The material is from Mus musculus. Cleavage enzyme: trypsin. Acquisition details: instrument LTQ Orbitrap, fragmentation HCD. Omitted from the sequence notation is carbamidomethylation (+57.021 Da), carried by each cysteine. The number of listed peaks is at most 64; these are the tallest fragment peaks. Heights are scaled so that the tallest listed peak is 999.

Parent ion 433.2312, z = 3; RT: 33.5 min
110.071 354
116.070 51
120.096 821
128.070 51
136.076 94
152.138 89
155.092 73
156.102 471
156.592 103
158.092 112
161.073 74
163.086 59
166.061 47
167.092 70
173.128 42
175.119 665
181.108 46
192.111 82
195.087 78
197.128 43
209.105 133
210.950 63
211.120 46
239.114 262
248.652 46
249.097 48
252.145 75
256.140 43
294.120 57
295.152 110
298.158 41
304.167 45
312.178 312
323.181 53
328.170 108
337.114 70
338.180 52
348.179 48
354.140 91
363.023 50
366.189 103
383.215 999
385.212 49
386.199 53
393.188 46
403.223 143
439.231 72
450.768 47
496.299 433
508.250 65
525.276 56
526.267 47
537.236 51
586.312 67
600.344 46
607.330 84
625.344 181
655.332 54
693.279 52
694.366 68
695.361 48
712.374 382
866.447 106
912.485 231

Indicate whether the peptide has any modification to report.
Yes. To be listed: oxidation on M3.

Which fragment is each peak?
- y1 +R, 175.119
- y2 +H, 312.178
- y2 2+, 156.592
- y3 +A, 383.215
- y3 2+, 192.111
- y4 +L, 496.299
- y4 2+, 248.652
- y5 +E, 625.344
- y2-NH3, 295.152
- y3-NH3, 366.189
- y5-H2O, 607.330
- y5-H2O 2+, 304.167
- b6-H2O, 655.332
- b6-H2O 2+, 328.170
- b7-NH3 2+, 393.188
- a2, 158.092
- AH-CO internal, 181.108
- AH internal, 209.105
- H immonium, 110.071

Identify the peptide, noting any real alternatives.
* ANM(+15.99)RALELAHR | near certain

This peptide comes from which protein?
Coiled-coil domain-containing protein 88B (Ccdc88b, Q4QRL3), residues 1109 to 1119.

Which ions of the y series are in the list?
y1, y2, y3, y4 and y5.

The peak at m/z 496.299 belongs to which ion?
The signal at m/z 496.299 corresponds to y4, namely the last 4 residues (LAHR), charge 1+.